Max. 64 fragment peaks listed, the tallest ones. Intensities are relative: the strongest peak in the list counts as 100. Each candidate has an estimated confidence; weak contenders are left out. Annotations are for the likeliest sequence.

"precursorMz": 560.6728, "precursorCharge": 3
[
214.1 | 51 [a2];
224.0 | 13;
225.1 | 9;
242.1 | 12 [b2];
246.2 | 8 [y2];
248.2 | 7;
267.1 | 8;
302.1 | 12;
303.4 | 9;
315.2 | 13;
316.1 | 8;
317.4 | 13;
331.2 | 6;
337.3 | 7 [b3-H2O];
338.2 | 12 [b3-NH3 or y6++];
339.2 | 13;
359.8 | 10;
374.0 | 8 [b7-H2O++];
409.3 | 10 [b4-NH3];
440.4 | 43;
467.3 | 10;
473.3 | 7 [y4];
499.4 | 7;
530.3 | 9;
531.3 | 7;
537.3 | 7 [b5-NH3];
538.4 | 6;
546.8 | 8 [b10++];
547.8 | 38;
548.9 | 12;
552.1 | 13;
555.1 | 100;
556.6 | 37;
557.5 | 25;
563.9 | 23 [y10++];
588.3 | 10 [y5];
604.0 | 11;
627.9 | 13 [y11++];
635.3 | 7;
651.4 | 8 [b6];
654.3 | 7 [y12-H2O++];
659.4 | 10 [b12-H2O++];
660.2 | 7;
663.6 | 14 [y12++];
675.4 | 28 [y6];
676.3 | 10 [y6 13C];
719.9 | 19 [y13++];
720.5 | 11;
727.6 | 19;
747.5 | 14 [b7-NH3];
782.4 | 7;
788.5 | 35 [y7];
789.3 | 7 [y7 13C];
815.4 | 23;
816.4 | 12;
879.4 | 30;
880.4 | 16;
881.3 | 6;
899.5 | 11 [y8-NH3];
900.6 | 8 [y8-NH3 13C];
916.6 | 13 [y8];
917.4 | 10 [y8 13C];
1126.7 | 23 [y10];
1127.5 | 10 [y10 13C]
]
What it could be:
1. QILAKPIQLSDQVVK	99%
Elemental formula: C76H134N20O22 | Error: -0.9 ppm | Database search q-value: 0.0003 | Precursor neutral mass: 1678.997 Da

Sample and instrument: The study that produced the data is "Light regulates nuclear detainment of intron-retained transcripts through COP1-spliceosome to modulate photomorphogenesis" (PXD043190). Sample species: Arabidopsis thaliana. Immunoprecipitation of tagged DCS proteins, on-bead Lys-C/trypsin digestion, StageTip cleanup; Easy-nLC 1200 with a 35 cm C18 column, 75 min gradient; Orbitrap Eclipse DDA with HCD fragmentation and ion-trap MS2. Sample details: genotype: DCS5 overexpression (YFP tag); treatment: immunoprecipitation bait DCS5 (YFP tag). Protein cleavage by trypsin. Tandem mass spectra were obtained by HCD. Low-resolution MS/MS; allow 0.5 m/z on fragment masses.